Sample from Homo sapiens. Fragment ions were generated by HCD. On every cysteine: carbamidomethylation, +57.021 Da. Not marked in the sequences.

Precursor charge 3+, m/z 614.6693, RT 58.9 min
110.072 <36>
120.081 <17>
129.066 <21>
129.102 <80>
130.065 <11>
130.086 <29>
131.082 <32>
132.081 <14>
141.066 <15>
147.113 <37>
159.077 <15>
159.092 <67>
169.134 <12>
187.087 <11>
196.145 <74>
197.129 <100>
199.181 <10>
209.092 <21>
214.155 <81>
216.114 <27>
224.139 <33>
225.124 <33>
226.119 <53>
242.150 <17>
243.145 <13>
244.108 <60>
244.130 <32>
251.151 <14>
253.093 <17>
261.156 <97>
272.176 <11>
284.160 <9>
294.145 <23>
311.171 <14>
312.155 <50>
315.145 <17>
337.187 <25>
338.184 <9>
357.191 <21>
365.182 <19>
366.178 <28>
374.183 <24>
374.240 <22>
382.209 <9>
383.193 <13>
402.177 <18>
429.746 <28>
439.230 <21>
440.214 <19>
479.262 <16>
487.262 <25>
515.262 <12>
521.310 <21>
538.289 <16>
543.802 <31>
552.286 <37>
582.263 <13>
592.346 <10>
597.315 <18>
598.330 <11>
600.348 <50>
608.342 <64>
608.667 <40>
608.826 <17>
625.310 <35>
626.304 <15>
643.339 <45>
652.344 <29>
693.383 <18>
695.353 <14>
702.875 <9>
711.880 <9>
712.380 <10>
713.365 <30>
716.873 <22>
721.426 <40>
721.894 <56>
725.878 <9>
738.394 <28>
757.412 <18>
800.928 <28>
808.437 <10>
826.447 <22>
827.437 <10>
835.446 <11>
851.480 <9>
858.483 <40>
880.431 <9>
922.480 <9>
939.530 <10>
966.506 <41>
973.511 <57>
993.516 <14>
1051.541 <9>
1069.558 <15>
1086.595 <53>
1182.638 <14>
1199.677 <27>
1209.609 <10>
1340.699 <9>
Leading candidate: QLSAGWLLDHLSFINK (prob. 99%)
Intensity explained: 70% | Taxon: Homo sapiens | Measured neutral mass: 1840.986 Da
Interpreted peaks: 110.072 [imm H], 120.081 [imm F], 129.066 [internal AG], 129.102 [y1-H2O], 130.086 [y1-NH3], 131.082 [y2²⁺], 141.066 [internal SA-H2O], 147.113 [y1], 159.077 [internal SA], 159.092 [imm W], 214.155 [a2], 216.114 [internal GW-CO], 224.139 [b2-H2O], 225.124 [b2-NH3], 242.150 [b2], 243.145 [y2-H2O], 244.108 [internal GW], 244.130 [y2-NH3], 251.151 [internal HL], 253.093 [internal DH], 261.156 [y2], 311.171 [b3-H2O], 312.155 [b3-NH3], 315.145 [internal AGW], 338.184 [internal HLS], 357.191 [internal GWL], 366.178 [internal LDH], 374.240 [y3], 382.209 [b4-H2O], 383.193 [b4-NH3], 402.177 [internal SAGW], 429.746 [y7²⁺], 439.230 [b5-H2O], 440.214 [b5-NH3], 479.262 [internal LLDH], 487.262 [y8²⁺], 521.310 [y4], 543.802 [y9²⁺], 552.286 [b10-H2O²⁺], 600.348 [y10²⁺], 608.342 [y5], 608.667 [precursor-H2O³⁺], 608.826 [b11-H2O²⁺], 625.310 [b6-H2O], 652.344 [b12-H2O²⁺], 693.383 [y11²⁺], 721.426 [y6], 721.894 [y12²⁺], 725.878 [b13-H2O²⁺], 738.394 [b7-H2O], 757.412 [y13²⁺], 800.928 [y14²⁺], 851.480 [b8-H2O], 858.483 [y7], 966.506 [b9-H2O], 973.511 [y8], 1086.595 [y9], 1199.677 [y10]